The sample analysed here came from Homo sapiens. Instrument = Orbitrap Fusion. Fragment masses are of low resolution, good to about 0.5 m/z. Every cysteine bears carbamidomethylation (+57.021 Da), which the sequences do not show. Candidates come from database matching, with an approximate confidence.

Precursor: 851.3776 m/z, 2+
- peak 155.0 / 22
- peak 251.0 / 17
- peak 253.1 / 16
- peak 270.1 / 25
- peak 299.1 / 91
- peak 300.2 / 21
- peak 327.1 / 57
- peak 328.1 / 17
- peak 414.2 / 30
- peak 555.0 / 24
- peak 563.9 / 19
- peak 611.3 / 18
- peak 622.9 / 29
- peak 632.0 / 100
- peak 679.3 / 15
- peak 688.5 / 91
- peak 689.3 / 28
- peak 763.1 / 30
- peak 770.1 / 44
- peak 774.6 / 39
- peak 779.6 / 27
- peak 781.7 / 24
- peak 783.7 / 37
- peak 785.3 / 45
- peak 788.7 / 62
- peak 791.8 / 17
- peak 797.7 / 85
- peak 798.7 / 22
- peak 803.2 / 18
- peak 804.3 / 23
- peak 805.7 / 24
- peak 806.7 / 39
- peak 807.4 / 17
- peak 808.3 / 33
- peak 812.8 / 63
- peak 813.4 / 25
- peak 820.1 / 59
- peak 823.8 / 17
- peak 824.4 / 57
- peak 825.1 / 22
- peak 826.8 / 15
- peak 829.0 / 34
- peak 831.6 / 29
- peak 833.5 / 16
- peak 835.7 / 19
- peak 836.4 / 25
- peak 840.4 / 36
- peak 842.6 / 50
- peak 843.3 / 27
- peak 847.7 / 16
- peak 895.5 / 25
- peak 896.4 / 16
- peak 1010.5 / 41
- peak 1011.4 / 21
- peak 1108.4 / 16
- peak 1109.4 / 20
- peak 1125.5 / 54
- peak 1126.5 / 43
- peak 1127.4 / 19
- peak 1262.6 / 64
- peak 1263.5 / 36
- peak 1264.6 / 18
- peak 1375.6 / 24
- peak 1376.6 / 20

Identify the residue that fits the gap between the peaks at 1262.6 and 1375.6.
The difference is 113.0, which corresponds to leucine or isoleucine (L/I), residue mass 113.1.

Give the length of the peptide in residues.
Length: 14 residues.

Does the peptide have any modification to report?
Yes, the peptide carries a heavy SILAC label on R7 and a heavy SILAC label on K14.

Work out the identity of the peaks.
y1 +K[Label:13C(6)15N(2)]: 155.0
y2 +D: 270.1
y4 +GS: 414.2
y8: 895.5
y9 +D: 1010.5
y10 +D: 1125.5
y11 +H: 1262.6
y11^2+: 632.0
y12 +L: 1375.6
y12^2+: 688.5
y13^2+ +Y: 770.1
b2 +YY: 327.1
b6: 807.4
b13^2+: 774.6
y2-NH3: 253.1
y10-NH3: 1108.4
y11-H2O^2+: 622.9
y12-H2O^2+: 679.3
a2: 299.1
prec-H2O^2+: 842.6
y8 iso1: 896.4
y9 iso1: 1011.4
y10 iso1: 1126.5
y11 iso1: 1263.5
y12 iso1: 1376.6

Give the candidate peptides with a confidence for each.
YYLHDDR[Label:13C(6)15N(4)]EGEGSDK[Label:13C(6)15N(2)], probability 99%

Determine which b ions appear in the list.
b2, b6 and b13.

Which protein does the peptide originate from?
Thyroid hormone receptor-associated protein 3 (THRAP3, Q9Y2W1), residues 880 to 893.